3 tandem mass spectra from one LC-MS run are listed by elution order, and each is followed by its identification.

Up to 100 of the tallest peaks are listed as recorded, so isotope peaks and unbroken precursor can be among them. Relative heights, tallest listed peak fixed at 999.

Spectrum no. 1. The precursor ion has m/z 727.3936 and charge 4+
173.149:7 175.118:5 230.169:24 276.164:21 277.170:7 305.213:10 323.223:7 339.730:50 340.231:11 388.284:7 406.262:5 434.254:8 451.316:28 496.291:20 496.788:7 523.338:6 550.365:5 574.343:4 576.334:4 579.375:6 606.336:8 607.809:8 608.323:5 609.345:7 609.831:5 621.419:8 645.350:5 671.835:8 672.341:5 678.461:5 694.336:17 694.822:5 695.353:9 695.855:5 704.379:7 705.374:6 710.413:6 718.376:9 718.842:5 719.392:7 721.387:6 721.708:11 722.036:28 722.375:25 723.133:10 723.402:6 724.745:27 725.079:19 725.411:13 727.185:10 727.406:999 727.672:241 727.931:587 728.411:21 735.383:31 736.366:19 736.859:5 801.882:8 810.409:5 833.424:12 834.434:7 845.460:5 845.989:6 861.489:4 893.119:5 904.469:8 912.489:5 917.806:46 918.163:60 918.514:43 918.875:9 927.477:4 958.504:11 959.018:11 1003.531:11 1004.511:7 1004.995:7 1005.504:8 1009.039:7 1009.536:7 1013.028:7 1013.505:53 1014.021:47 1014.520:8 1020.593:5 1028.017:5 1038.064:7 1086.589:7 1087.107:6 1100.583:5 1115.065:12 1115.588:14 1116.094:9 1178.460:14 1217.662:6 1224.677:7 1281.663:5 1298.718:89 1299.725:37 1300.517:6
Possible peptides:
- [TMTpro]-TAEEPPQEK[TMTpro]APEPTDARK[TMTpro], probability 90%
PTMs: a TMTpro tag on the N-terminus, a TMTpro tag on K9 and a TMTpro tag on K18
Mass error: -17.7 ppm
Protein: 17S U2 SnRNP complex component HTATSF1 (HTATSF1, O43719)
Location: 96-113
Fragment matches: 339.730 y3^2 | 735.383 b4 | 451.316 y1 | 724.745 y14^3 | 496.291 y6^2 | 725.079 y14^3 iso1 | 725.411 y14^3 iso2 | 1115.065 b15^2 | 340.231 y3^2 iso1 | 958.504 b12^2 | 305.213 intact tag | 723.133 prec-NH3^4 | 606.336 b3 | 496.788 y6^2 iso1 | 1038.064 y13^2 | 609.345 y8^2 | 1086.589 y14^2 | 1217.662 y8 | 678.461 y3 | 406.262 b1 | 845.460 b10^2 | 574.343 y10^3

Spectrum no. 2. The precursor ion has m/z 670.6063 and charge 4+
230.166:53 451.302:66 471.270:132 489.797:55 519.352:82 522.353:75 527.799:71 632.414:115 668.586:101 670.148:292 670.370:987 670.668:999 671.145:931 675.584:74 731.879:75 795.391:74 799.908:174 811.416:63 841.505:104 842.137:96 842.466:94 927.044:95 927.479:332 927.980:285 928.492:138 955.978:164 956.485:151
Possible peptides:
- [TMTpro]-LTIHGDLYYEGK[TMTpro]EFETR, probability 90%
PTMs: a TMTpro tag on the N-terminus and a TMTpro tag on K12
Mass error: -9.0 ppm
Fragment matches: 927.479 y12^2 | 927.980 y12^2 iso1 | 955.978 y13^2 | 956.485 y13^2 iso1 | 471.270 b6^2 | 519.352 b2 | 731.879 y9^2

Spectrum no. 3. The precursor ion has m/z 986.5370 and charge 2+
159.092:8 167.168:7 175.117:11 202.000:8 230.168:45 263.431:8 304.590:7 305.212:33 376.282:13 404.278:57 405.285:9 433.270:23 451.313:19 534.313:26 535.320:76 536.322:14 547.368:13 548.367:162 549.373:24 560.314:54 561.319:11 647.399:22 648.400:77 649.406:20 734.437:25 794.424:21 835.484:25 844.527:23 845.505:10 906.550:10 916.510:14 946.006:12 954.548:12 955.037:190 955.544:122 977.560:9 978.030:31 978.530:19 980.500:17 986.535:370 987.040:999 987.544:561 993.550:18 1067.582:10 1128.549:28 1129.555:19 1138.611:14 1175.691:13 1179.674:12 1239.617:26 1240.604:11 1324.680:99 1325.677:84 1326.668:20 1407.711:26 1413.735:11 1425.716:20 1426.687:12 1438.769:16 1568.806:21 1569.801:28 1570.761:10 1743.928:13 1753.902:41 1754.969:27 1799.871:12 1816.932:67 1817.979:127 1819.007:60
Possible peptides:
- [TMTpro]-VMIPVPAGVEDGQTVR, probability 90%
PTMs: a TMTpro tag on the N-terminus
Mass error: -9.6 ppm
Protein: DnaJ homolog subfamily A member 3, mitochondrial (DNAJA3, Q96EY1)
Location: 304-319
Fragment matches: 986.535 prec^2 | 1324.680 y13 | 1325.677 y13 iso1 | 648.400 b3 | 535.320 b2 | 404.278 b1 | 560.314 y5 | 305.212 intact tag | 978.030 prec-NH3^2 | 1569.801 y15 iso1 | 1128.549 y11 | 844.527 b5 | 1568.806 y15 | 649.406 b3 iso1 | 1129.555 y11 iso1 | 978.530 prec-NH3^2 iso1 | 536.322 b2 iso1 | 376.282 a1 | 175.117 y1 | 561.319 y5 iso1 | 977.560 prec-H2O^2 | 405.285 b1 iso1

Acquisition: Species listed for the study: Homo sapiens and Bos taurus. Sample details: strain: Expi293; material: cell line tryptic peptides; treatment: Tris quench. The proteins underwent trypsin digestion. Acquisition: HCD on Orbitrap Ascend.